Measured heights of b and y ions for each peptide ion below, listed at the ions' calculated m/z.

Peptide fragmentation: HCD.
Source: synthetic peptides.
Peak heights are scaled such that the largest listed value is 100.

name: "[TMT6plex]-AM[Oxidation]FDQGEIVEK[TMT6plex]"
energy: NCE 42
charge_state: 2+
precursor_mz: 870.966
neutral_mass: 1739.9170
ions:
  301.207: 100  # b1
  376.276: 87  # y1
  448.243: 9  # b2
  505.318: 50  # y2
  595.311: 1  # b3
  604.387: 31  # y3
  647.348: 21  # y9²⁺
  710.338: 5  # b4
  717.471: 15  # y4
  846.513: 3  # y5
  903.535: 9  # y6
  1024.461: 3  # b7
  1031.593: 7  # y7
  1146.620: 3  # y8
  1293.689: 2  # y9

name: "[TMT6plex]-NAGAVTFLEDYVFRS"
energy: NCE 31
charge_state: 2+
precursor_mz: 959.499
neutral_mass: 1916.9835
ions:
  262.151: 8  # y2
  344.213: 38  # b1
  409.219: 5  # y3
  415.250: 29  # b2
  472.272: 16  # b3
  508.288: 4  # y4
  543.309: 36  # b4
  642.377: 46  # b5
  671.351: 100  # y5
  743.425: 21  # b6
  786.378: 19  # y6
  890.493: 17  # b7
  906.978: 36  # b14²⁺
  915.421: 7  # y7
  1003.577: 9  # b8
  1028.505: 8  # y8
  1132.620: 8  # b9
  1175.573: 8  # y9
  1247.647: 34  # b10
  1276.621: 15  # y10
  1375.689: 6  # y11
  1410.710: 3  # b11
  1446.726: 3  # y12
  1503.748: 7  # y13
  1509.779: 3  # b12
  1574.785: 5  # y14

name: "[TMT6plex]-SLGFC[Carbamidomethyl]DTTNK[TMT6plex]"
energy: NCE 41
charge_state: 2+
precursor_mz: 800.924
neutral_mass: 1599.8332
ions:
  317.202: 100  # b1
  376.276: 52  # y1
  430.286: 45  # b2
  487.308: 54  # b3
  490.319: 37  # y2
  591.366: 29  # y3
  634.376: 27  # b4
  692.414: 57  # y4
  794.407: 12  # b5
  807.441: 14  # y5
  909.434: 62  # b6
  967.472: 18  # y6
  1010.481: 11  # b7
  1111.529: 10  # b8
  1114.540: 9  # y7
  1171.562: 23  # y8
  1225.572: 9  # b9
  1284.646: 9  # y9

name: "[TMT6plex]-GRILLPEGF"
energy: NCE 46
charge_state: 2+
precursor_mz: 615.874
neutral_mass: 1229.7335
ions:
  166.086: 100  # y1
  223.108: 25  # y2
  287.192: 11  # b1
  335.234: 56  # b4²⁺
  352.150: 8  # y3
  391.776: 17  # b5²⁺
  440.303: 25  # b6²⁺
  443.293: 69  # b2
  449.203: 36  # y4
  504.824: 14  # b7²⁺
  556.377: 33  # b3
  562.287: 6  # y5
  669.461: 69  # b4
  782.545: 22  # b5
  1008.640: 6  # b7